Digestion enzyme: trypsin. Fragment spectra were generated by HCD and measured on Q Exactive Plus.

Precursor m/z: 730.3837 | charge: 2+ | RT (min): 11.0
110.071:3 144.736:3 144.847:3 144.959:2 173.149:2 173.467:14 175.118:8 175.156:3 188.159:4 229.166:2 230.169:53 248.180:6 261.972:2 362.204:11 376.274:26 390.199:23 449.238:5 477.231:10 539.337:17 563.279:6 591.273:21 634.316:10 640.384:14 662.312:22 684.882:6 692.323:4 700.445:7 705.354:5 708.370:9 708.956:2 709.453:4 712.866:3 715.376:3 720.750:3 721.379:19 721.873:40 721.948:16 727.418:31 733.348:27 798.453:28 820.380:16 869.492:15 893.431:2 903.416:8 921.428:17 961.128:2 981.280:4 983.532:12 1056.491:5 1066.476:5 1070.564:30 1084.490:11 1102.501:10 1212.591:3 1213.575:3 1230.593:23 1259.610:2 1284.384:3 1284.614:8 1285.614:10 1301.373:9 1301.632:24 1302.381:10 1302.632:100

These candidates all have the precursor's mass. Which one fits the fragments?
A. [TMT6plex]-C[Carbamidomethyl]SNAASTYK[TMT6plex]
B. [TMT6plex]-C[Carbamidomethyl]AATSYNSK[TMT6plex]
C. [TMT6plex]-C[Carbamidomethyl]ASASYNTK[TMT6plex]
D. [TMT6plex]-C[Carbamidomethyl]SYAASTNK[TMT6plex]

Best fit: A
Matched b and y fragment ions: 16 for A, 4 for B, 4 for C and 6 for D.

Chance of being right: 99%
Ions assigned:
mz,ion
230.17,intact tag
362.20,a1
376.27,y1
390.20,b1
449.24,a2
477.23,b2
539.34,y2
563.28,a3
591.27,b3
634.32,a4
640.38,y3
662.31,b4
705.35,a5
721.38,p-H2O++
721.87,p-NH3++
727.42,y4
733.35,b5
798.45,y5
820.38,b6
869.49,y6
893.43,a7
903.42,b7-H2O
921.43,b7
983.53,y7
1056.49,a8
1066.48,b8-H2O
1070.56,y8
1084.49,b8